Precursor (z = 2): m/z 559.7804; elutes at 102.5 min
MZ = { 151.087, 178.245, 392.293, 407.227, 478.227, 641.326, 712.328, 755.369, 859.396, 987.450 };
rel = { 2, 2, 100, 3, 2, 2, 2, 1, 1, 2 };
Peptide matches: {"SYLNSFFQL": 0.90}
Mods: none | Precursor mass error: +1.6 ppm | Bond coverage: 5 of 8 | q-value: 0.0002 | Species: Homo sapiens | Observed mass: 1117.546 Da
Ion assignments: 407.227 -> y3, 641.326 -> y5, 755.369 -> y6, 478.227 -> b4, 712.328 -> b6, 859.396 -> b7, 987.450 -> b8

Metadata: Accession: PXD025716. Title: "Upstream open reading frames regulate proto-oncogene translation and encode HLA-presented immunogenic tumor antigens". Material from Homo sapiens was analysed. HLA class I immunoaffinity purification with pan-HLA antibody W6/32 from CD34-enriched progenitor cells; peptides separated on 25 cm PepMap nano-LC column, 90 min gradient, Orbitrap Fusion Lumos, data-dependent top-speed CID, m/z 400–650. Sample conditions: material: CD34-enriched hematopoietic progenitor cells from mobilized blood; clinical group: benign (no hematological malignancy); extract: HLA class I peptides (W6/32 immunoaffinity); method: nano-LC-MS/MS, Orbitrap Fusion Lumos, CID, positive. Protease treatment was omitted before the peptides were measured. Precursors were fragmented using CID.